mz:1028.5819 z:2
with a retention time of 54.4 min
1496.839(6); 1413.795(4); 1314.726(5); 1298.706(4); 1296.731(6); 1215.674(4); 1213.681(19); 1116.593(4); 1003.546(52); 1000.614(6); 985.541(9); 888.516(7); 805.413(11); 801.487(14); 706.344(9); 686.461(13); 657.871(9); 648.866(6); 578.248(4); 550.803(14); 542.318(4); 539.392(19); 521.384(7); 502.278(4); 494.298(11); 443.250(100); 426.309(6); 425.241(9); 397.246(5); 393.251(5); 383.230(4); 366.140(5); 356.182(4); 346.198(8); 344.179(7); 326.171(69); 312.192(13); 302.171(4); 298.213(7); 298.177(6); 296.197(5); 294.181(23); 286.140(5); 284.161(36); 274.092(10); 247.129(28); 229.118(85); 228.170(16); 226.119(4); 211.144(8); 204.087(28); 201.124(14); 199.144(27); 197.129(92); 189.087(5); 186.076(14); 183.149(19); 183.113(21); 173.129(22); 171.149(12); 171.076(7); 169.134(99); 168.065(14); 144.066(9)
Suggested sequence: VVVKLFDSDPITVTVPVEV (firm)
Monoisotopic mass: 2055.1504 Da; Share of listed intensity explained: 84%; Bonds covered: 16 of 18; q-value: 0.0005; Taxon: Homo sapiens; Stretches of unproven order: E18-V19
Assigned peaks: 443.250 = y4, 169.134 = VP-CO internal, 197.129 = VP internal, 229.118 = y2-H2O, 326.171 = DPI internal, 1003.546 = b9, 284.161 = TVT-H2O internal, 247.129 = y2, 199.144 = b2, 294.181 = PIT-H2O internal, 173.129 = TV-CO internal, 183.113 = TV-H2O internal, 183.149 = PI-CO internal, 1213.681 = b11, 539.392 = b5, 228.170 = VK internal, 550.803 = b10++, 801.487 = b7, 201.124 = TV internal, 312.192 = PIT internal, 686.461 = b6, 171.149 = a2, 425.241 = y4-H2O, 657.871 = b12++, 985.541 = b9-H2O, 346.198 = y3, 211.144 = PI internal, 888.516 = b8, 298.213 = b3, 521.384 = b5-H2O, 1296.731 = b12-H2O, 426.309 = b4, 298.177 = TVP internal, 1496.839 = b14-H2O, 648.866 = b12-H2O++, 397.246 = VTVP internal, 296.197 = VPV internal, 1314.726 = b12, 542.318 = y5, 302.171 = TVT internal, 1413.795 = b13, 502.278 = b9++

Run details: The sample was obtained from Homo sapiens. Sample details: material: urine; method: CE-MS/MS, Orbitrap Velos, positive mode, HCD. Take into account that no protease digestion was applied to these peptides.